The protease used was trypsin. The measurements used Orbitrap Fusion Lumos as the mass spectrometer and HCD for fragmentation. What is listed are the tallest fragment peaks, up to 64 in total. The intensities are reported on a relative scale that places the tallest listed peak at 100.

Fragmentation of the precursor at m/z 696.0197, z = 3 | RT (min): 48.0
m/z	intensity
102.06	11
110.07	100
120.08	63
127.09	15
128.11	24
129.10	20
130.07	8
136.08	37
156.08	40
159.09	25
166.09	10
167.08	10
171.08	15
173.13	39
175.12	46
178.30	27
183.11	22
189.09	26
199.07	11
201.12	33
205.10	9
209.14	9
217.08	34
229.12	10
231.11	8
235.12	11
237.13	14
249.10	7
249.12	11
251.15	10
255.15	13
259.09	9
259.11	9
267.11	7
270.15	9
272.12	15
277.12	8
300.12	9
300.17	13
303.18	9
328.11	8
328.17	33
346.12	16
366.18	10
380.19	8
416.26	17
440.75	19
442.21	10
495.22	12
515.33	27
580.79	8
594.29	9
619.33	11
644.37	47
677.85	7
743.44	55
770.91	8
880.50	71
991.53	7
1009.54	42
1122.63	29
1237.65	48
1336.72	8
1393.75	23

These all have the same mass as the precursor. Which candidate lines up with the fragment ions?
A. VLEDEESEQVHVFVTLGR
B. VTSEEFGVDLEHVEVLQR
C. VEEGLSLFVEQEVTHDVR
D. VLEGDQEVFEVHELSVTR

B. The b and y ions that match come to 1 for A, 16 for B, 2 for C and 1 for D.

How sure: high, 99%
Interpreted peaks:
m/z 102.06: imm. E
m/z 110.07: imm. H
m/z 120.08: imm. F
m/z 171.08: internal TS-H2O
m/z 173.13: a2
m/z 175.12: y1
m/z 183.11: b2-H2O
m/z 189.09: internal TS
m/z 199.07: internal SE-H2O
m/z 201.12: b2
m/z 205.10: internal FG
m/z 209.14: internal HV-CO
m/z 217.08: internal SE
m/z 229.12: internal DL
m/z 237.13: internal HV
m/z 249.10: internal EH-H2O
m/z 249.12: internal EF-CO
m/z 259.09: internal EE
m/z 259.11: internal EF-H2O
m/z 267.11: internal EH
m/z 270.15: b3-H2O
m/z 272.12: internal GVD
m/z 277.12: internal EF
m/z 303.18: y2
m/z 328.11: internal SEE-H2O
m/z 346.12: internal SEE
m/z 366.18: internal EHV
m/z 380.19: internal LEH
m/z 416.26: y3
m/z 440.75: y7^2
m/z 495.22: internal DLEH
m/z 515.33: y4
m/z 619.33: y10^2
m/z 644.37: y5
m/z 743.44: y6
m/z 770.91: y13^2
m/z 880.50: y7
m/z 991.53: y8-H2O
m/z 1009.54: y8
m/z 1122.63: y9
m/z 1237.65: y10
m/z 1336.72: y11
m/z 1393.75: y12